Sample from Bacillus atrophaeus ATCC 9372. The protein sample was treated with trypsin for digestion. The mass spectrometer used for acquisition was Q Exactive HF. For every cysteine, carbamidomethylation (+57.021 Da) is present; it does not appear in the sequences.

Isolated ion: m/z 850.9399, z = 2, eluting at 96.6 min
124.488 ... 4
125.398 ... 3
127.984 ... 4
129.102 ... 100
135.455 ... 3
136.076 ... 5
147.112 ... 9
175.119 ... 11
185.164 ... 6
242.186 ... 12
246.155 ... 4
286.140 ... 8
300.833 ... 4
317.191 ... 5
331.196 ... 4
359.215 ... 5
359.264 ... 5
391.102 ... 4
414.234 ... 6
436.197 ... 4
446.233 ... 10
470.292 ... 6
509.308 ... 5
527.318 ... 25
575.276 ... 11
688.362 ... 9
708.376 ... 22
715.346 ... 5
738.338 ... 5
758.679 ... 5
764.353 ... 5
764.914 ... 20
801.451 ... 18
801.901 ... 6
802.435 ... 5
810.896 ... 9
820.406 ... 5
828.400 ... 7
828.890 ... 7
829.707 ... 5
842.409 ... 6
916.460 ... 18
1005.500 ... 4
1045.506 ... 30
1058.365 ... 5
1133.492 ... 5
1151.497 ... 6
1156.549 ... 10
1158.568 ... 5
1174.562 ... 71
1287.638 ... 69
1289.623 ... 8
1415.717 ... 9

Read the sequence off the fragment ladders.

The precursor has m/z 850.9399 and charge 2+, which gives a neutral mass of 1699.865 Da.

y series, read from the C-terminus, starting from water plus a proton (19.018):
y1 175.119: +156.101 = R
y2 246.155: +71.036 = A
y3 317.191: +71.036 = A
y4 446.233: +129.042 = E
y5 575.276: +129.043 = E
y6 688.362: +113.086 = L/I
y7 801.451: +113.089 = L/I
y8 916.460: +115.009 = D
y9 1045.506: +129.046 = E
y10 1174.562: +129.056 = E
y11 1287.638: +113.076 = L/I
y12 1415.717: +128.079 = K
How far from the last y ion to MH+? 285.16 = a gap consistent with E + R, or V + W

b series, N-terminal residue first, counted from a proton (1.007):
b(n) 286.140: +285.133 = a gap consistent with E + R, or V + W
b(n) 414.234: +128.094 = K
b(n) 527.318: +113.084 = L/I

Sequence with mass gaps: (285.133 Da)KLEEDLLEEAAR. L stands for leucine or isoleucine, which have the same mass.

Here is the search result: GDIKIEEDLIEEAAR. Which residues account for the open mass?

GDI weighs 285.132, for the gap of 285.133.
The whole peptide comes to 1699.863 Da, against 1699.865 measured.

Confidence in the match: near certain, 99%
Peaks accounted for: [(175.119, "y1"), (242.186, "int. IK"), (246.155, "y2"), (286.140, "b3"), (317.191, "y3"), (414.234, "b4"), (446.233, "y4"), (509.308, "b5-H2O"), (527.318, "b5"), (575.276, "y5"), (688.362, "y6"), (708.376, "y12²⁺"), (764.914, "y13²⁺"), (801.451, "y7"), (916.460, "y8"), (1045.506, "y9"), (1156.549, "y10-H2O"), (1174.562, "y10"), (1287.638, "y11"), (1415.717, "y12")]